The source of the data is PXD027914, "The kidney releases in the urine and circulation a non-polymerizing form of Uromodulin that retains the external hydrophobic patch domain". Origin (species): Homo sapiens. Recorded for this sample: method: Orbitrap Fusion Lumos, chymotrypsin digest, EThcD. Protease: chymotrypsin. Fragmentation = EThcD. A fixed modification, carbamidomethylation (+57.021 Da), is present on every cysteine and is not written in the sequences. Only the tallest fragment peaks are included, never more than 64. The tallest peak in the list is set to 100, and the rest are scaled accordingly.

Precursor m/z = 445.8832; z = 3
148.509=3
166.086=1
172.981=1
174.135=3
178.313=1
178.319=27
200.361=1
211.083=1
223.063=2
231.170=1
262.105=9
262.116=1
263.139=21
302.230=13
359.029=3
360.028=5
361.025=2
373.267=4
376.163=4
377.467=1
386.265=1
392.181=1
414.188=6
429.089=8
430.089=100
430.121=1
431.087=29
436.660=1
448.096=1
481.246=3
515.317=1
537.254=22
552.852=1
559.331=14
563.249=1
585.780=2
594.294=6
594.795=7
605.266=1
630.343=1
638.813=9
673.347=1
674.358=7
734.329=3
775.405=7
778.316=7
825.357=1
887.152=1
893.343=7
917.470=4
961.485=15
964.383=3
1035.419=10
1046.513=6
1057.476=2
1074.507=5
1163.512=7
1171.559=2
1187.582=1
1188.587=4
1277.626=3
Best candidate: RKAADDTWEPF (confidence 0.99)
Mods: none
Calculated monoisotopic mass: 1334.6255 Da
Error: +1.7 ppm
Matched intensity: 40%
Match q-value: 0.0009
Protein: Transthyretin (TTR, P02766)
Residues: 54-64
Observed mass: 1334.628 Da
Order not fixed by the main ion series: none
Assigned peaks:
148.509=3 <none>
166.086=1 <y(1)+>
172.981=1 <none>
174.135=3 <c(1)+>
178.313=1 <none>
178.319=27 <none>
200.361=1 <none>
211.083=1 <none>
223.063=2 <none>
231.170=1 <none>
262.105=9 <none>
262.116=1 <none>
263.139=21 <y(2)+>
302.230=13 <c(2)+>
359.029=3 <none>
360.028=5 <none>
361.025=2 <none>
373.267=4 <c(3)+>
376.163=4 <z(3)+>
377.467=1 <none>
386.265=1 <none>
392.181=1 <y(3)+>
414.188=6 <none>
429.089=8 <none>
430.089=100 <none>
430.121=1 <none>
431.087=29 <none>
436.660=1 <none>
448.096=1 <none>
481.246=3 <c(8)++>
515.317=1 <none>
537.254=22 <b(9)++>
552.852=1 <none>
559.331=14 <c(5)+>
563.249=1 <z(4)+H+>
585.780=2 <b(10)++>
594.294=6 <c(10)++>
594.795=7 <c(10)++ isotope>
605.266=1 <none>
630.343=1 <none>
638.813=9 <none>
673.347=1 <c(6)-H+>
674.358=7 <c(6)+>
734.329=3 <none>
775.405=7 <c(7)+>
778.316=7 <z(6)+>
825.357=1 <none>
887.152=1 <none>
893.343=7 <z(7)+>
917.470=4 <none>
961.485=15 <c(8)+>
964.383=3 <z(8)+>
1035.419=10 <z(9)+>
1046.513=6 <none>
1057.476=2 <none>
1074.507=5 <none>
1163.512=7 <z(10)+>
1171.559=2 <none>
1187.582=1 <c(10)+>
1188.587=4 <none>
1277.626=3 <none>